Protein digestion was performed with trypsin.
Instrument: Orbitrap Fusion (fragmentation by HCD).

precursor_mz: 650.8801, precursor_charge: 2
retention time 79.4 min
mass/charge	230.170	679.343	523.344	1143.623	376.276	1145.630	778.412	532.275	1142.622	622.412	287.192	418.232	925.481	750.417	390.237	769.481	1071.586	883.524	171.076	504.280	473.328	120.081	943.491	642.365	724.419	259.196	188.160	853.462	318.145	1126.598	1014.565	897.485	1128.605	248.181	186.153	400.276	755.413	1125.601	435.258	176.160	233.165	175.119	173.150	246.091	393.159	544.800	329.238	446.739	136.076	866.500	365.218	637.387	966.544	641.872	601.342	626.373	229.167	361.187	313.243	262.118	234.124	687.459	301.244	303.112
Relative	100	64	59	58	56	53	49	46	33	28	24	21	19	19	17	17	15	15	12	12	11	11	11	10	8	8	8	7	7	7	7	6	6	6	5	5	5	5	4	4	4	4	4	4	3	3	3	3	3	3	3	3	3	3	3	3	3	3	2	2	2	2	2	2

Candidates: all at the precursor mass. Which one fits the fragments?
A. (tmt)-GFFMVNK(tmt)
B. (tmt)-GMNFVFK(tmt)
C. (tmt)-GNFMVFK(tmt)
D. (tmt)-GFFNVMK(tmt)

Selected: B, (tmt)-GMNFVFK(tmt).

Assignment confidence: high, 99%
Annotation:
| m/z | ion |
|---|---|
| 120.08 | Imm-F |
| 230.17 | intact tag |
| 234.12 | internal NF-CO |
| 246.09 | internal MN |
| 259.20 | a1 |
| 262.12 | internal NF |
| 287.19 | b1 |
| 361.19 | internal NFV |
| 376.28 | y1 |
| 390.24 | a2 |
| 393.16 | internal MNF |
| 418.23 | b2 |
| 504.28 | a3 |
| 523.34 | y2 |
| 532.28 | b3 |
| 622.41 | y3 |
| 641.87 | p-H2O^2 |
| 642.37 | p-NH3^2 |
| 679.34 | b4 |
| 750.42 | a5 |
| 769.48 | y4 |
| 778.41 | b5 |
| 866.50 | y5-NH3 |
| 883.52 | y5 |
| 897.49 | a6 |
| 925.48 | b6 |
| 1014.57 | y6 |